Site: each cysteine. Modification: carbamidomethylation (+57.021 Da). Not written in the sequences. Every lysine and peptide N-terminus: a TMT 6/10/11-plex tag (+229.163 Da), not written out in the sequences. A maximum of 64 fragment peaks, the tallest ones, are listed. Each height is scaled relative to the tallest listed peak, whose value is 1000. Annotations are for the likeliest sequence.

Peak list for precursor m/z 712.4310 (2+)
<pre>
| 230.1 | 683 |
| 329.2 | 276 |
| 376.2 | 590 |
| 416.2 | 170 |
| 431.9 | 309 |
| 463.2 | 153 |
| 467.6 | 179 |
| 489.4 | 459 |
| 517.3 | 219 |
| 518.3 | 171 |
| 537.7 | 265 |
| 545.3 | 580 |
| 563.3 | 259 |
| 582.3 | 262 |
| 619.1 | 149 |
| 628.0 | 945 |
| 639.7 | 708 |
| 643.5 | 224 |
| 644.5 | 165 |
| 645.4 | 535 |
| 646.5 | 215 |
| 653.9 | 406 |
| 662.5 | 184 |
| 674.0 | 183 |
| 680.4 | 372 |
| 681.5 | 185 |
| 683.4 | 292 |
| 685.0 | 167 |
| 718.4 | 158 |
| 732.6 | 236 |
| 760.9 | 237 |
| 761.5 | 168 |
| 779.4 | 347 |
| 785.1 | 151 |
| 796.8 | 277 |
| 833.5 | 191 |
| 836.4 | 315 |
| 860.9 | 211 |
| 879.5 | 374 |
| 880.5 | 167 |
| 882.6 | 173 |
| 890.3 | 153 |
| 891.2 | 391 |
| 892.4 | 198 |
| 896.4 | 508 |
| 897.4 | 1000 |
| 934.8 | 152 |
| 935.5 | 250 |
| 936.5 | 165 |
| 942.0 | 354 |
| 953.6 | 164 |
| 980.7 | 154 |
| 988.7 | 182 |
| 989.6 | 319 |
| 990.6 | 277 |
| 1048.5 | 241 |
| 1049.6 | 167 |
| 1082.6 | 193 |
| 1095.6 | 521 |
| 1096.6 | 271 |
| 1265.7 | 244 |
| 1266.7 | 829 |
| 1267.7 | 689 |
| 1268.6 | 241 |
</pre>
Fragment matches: 376.2 [y1] | 489.4 [y2] | 645.4 [y4] | 879.5 [y6] | 1095.6 [y8] | 329.2 [b1] | 416.2 [b2] | 545.3 [b3] | 779.4 [b5] | 836.4 [b6] | 935.5 [b7] | 1048.5 [b8] | 517.3 [a3] | 646.5 [y4 13C] | 880.5 [y6 13C] | 936.5 [b7 13C] | 1049.6 [b8 13C] | 1096.6 [y8 13C]
Best candidate: VSEYAGVLK
Estimated probability: 99%
Alternatives: none close
PTMs: only the fixed ones
Chemical formula: C60[13C]8H112N12[15N]2O18
Matched intensity: 29%
Backbone bonds with an ion: 7 of 8
From protein: Uncharacterized protein (PCAL00307_LOCUS6637, A0A7S4E5T7)
Organism: Pelagomonas calceolata
Order not shown by the fragments: Y4-A5

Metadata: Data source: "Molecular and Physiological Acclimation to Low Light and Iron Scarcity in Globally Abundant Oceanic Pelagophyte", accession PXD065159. The sample comes from Pelagomonas calceolata. Conditions of this sample: strain: CCMP1756; material: cells; medium: Aquil synthetic seawater; mixed conditions: iron replete, deplete and resupply at high and low light, day and night, plus pooled reference; fraction: 4. The protease used was trypsin. Instrument: LTQ Orbitrap Velos (fragmentation by CID). Fragment masses are of low resolution, good to about 0.5 m/z.